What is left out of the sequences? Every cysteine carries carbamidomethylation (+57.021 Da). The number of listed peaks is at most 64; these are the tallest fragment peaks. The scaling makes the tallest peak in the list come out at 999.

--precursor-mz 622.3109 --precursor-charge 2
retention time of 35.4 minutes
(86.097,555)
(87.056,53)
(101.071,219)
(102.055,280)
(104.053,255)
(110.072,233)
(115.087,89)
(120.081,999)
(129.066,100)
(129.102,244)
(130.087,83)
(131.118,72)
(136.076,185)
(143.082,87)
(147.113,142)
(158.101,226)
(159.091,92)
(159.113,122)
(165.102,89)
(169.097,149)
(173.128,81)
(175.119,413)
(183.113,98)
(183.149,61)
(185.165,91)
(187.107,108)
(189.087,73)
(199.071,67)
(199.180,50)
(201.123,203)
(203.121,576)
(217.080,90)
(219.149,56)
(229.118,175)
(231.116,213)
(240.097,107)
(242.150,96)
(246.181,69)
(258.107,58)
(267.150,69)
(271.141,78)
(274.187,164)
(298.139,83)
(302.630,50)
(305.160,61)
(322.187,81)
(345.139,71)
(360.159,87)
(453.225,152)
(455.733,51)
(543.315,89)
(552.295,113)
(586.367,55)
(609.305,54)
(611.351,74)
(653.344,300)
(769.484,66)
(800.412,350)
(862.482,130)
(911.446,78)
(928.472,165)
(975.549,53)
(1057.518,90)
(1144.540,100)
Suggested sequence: VSEQFTVMFR
How sure: confident
Lower-ranked matches: -
Chemical formula: C56H86N14O16S
Calculated mass: 1242.6067 Da
Explained intensity: 44%
Fragment annotation: 101.07 -> imm Q; 102.06 -> imm E; 104.05 -> imm M; 120.08 -> imm F; 159.11 -> a2; 169.10 -> b2-H2O; 175.12 -> y1; 187.11 -> b2; 298.14 -> b3-H2O; 305.16 -> y2-NH3; 322.19 -> y2; 345.14 -> internal SEQ; 453.23 -> y3; 455.73 -> y7-H2O^2; 552.30 -> y4; 653.34 -> y5; 800.41 -> y6; 911.45 -> y7-NH3; 928.47 -> y7; 1057.52 -> y8; 1144.54 -> y9

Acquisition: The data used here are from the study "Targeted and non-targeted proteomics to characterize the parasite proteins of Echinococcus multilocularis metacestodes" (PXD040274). Origin (species): Echinococcus multilocularis. Sample details: material: metacestode vesicle tissue; method: nanoLC C18, Q Exactive, data-dependent label-free. Digest: trypsin. The data were collected using HCD fragmentation.